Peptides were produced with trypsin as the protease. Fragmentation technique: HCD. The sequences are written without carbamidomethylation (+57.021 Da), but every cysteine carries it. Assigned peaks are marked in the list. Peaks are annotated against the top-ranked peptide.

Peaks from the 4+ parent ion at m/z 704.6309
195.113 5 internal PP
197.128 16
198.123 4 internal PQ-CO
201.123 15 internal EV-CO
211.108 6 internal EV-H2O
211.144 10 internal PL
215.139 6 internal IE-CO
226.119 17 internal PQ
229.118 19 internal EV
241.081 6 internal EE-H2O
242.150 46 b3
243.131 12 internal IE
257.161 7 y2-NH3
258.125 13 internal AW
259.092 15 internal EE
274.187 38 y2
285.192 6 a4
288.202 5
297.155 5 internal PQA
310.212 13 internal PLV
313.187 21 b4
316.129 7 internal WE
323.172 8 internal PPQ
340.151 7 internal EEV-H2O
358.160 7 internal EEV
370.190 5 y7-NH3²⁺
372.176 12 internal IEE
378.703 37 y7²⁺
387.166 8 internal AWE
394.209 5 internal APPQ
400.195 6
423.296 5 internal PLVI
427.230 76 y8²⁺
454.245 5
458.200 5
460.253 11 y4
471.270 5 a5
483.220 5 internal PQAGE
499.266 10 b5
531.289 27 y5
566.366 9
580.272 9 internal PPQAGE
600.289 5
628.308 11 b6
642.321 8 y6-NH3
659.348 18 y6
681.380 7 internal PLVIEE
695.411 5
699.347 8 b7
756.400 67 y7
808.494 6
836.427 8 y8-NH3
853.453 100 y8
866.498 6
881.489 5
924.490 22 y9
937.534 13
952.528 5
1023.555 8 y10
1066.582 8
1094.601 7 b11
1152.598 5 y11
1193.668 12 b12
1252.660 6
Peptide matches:
1. AAVAWEAGKPLVIEEVEVAPPQAGEVR	0.99
Elemental formula: C127H203N33O39
Theoretical neutral mass: 2814.4916 Da
Intensity explained: 88%
Bond coverage: 16 of 26
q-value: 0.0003